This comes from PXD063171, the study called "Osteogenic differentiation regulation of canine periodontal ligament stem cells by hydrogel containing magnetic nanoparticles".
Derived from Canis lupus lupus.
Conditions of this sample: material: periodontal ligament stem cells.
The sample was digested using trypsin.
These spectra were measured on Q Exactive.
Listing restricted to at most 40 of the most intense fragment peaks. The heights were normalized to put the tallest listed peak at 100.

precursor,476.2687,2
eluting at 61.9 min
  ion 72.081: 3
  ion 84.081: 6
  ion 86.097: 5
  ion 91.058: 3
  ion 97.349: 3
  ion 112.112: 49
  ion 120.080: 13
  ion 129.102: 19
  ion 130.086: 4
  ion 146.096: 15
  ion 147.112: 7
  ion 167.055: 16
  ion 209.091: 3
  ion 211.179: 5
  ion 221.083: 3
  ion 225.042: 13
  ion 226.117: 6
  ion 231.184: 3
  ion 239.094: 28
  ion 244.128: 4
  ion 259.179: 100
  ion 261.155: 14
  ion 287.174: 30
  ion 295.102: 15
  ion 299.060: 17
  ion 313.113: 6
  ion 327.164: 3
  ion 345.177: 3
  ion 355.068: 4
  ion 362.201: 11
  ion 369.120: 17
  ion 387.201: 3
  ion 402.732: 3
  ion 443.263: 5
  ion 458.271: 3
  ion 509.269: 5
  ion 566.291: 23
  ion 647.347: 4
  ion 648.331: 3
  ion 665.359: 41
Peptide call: [Delta:H(2)C(2)]-FLVGFTNK 0.75
Neutral mass: 950.523 Da
Fragment assignments:
  ion 72.081: 3 imm V
  ion 84.081: 6 imm K-NH3
  ion 86.097: 5 imm L/I
  ion 91.058: 3 unassigned
  ion 97.349: 3 unassigned
  ion 112.112: 49 unassigned
  ion 120.080: 13 imm F
  ion 129.102: 19 y1-H2O
  ion 130.086: 4 y1-NH3
  ion 146.096: 15 a1
  ion 147.112: 7 y1
  ion 167.055: 16 unassigned
  ion 209.091: 3 unassigned
  ion 211.179: 5 unassigned
  ion 221.083: 3 unassigned
  ion 225.042: 13 unassigned
  ion 226.117: 6 unassigned
  ion 231.184: 3 unassigned
  ion 239.094: 28 unassigned
  ion 244.128: 4 y2-NH3
  ion 259.179: 100 a2
  ion 261.155: 14 y2
  ion 287.174: 30 b2
  ion 295.102: 15 unassigned
  ion 299.060: 17 unassigned
  ion 313.113: 6 unassigned
  ion 327.164: 3 unassigned
  ion 345.177: 3 y3-NH3
  ion 355.068: 4 unassigned
  ion 362.201: 11 y3
  ion 369.120: 17 unassigned
  ion 387.201: 3 unassigned
  ion 402.732: 3 unassigned
  ion 443.263: 5 b4
  ion 458.271: 3 unassigned
  ion 509.269: 5 y4
  ion 566.291: 23 y5
  ion 647.347: 4 y6-H2O
  ion 648.331: 3 y6-NH3
  ion 665.359: 41 y6